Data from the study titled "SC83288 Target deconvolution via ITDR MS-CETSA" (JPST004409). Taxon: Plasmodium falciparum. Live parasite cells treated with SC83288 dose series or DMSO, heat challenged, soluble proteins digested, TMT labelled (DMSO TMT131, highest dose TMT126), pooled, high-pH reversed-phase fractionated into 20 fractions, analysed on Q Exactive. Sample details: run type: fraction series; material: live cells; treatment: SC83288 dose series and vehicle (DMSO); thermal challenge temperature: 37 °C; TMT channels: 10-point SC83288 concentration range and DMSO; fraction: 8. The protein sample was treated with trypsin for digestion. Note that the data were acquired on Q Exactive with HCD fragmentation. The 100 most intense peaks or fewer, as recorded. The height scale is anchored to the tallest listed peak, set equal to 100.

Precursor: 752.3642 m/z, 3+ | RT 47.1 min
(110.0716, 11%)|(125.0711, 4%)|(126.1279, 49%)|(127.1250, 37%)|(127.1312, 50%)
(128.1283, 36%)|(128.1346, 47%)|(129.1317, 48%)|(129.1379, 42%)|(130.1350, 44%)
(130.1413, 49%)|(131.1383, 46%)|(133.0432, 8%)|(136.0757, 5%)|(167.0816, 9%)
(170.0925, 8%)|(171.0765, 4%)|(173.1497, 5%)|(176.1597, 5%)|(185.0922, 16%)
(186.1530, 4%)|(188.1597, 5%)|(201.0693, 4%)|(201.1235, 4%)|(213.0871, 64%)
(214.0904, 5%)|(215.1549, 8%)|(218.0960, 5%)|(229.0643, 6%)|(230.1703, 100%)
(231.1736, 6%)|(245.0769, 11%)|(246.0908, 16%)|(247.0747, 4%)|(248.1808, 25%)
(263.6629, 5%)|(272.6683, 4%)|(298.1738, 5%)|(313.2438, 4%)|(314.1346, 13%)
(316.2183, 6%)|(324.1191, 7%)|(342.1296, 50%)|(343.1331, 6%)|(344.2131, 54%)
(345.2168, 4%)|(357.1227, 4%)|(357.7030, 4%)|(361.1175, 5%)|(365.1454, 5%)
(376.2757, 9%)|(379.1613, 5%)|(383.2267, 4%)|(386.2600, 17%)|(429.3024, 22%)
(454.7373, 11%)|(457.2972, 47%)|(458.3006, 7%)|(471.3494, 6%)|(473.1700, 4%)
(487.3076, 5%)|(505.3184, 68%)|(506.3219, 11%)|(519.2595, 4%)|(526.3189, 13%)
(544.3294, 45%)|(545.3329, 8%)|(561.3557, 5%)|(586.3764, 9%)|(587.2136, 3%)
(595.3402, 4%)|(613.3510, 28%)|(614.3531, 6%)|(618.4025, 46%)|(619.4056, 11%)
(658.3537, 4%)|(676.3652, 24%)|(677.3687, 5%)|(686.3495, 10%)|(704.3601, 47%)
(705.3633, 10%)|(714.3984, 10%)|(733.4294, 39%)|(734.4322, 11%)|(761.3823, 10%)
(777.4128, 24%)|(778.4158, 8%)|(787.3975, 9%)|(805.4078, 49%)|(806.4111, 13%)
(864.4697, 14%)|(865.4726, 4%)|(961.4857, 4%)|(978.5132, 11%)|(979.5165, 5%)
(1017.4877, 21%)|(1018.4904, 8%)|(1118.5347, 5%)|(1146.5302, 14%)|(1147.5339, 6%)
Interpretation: [+229.1629]-NISC[+57.0215]TPDEMNMDIK[+229.1629]E, confident
Modified residues: a TMT 6/10/11-plex tag on the N-terminus, carbamidomethylation on C4 and a TMT 6/10/11-plex tag on K14; Elemental formula: C87[13C]8H157N21[15N]2O33S3; Monoisotopic mass: 2254.0685 Da; Matched intensity: 86%; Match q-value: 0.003; From protein: Ubiquitin carboxyl-terminal hydrolase (PF3D7_0527200, Q8I3J3); Location: 591-605; Measured neutral mass: 2254.071 Da; Stretches of unproven order: P6-D7, K14-E15
Identified fragments:
tag reporter	126.1279
tag reporter	127.1250
tag reporter	127.1312
tag reporter	128.1283
tag reporter	128.1346
tag reporter	129.1317
tag reporter	129.1379
tag reporter	130.1350
tag reporter	130.1413
tag reporter	131.1383
Imm-C(cam)	133.0432
internal PD-CO	185.0922
internal IS	201.1235
internal PD	213.0871
internal PD iso1	214.0904
internal MN-CO	218.0960
cleaved tag	230.1703
cleaved tag iso1	231.1736
internal DE	245.0769
internal MN	246.0908
internal MD	247.0747
internal TPD	314.1346
a1	316.2183
internal PDE-H2O	324.1191
internal PDE	342.1296
internal PDE iso1	343.1331
b1	344.2131
b1 iso1	345.2168
internal NMD	361.1175
a2	429.3024
b2	457.2972
b2 iso1	458.3006
internal IK[+229.1629]	471.3494
internal PDEM	473.1700
y2-H2O	487.3076
y2	505.3184
y2 iso1	506.3219
b3-H2O	526.3189
b3	544.3294
b3 iso1	545.3329
internal DIK[+229.1629]	586.3764
internal PDEMN	587.2136
y3	618.4025
y3 iso1	619.4056
a4	676.3652
a4 iso1	677.3687
b4-H2O	686.3495
b4	704.3601
b4 iso1	705.3633
y4	733.4294
y4 iso1	734.4322
a5	777.4128
a5 iso1	778.4158
b5-H2O	787.3975
b5	805.4078
b5 iso1	806.4111
y5	864.4697
y5 iso1	865.4726
y6-NH3	961.4857
y6	978.5132
y6 iso1	979.5165
b7	1017.4877
b7 iso1	1018.4904
a8	1118.5347
b8	1146.5302
b8 iso1	1147.5339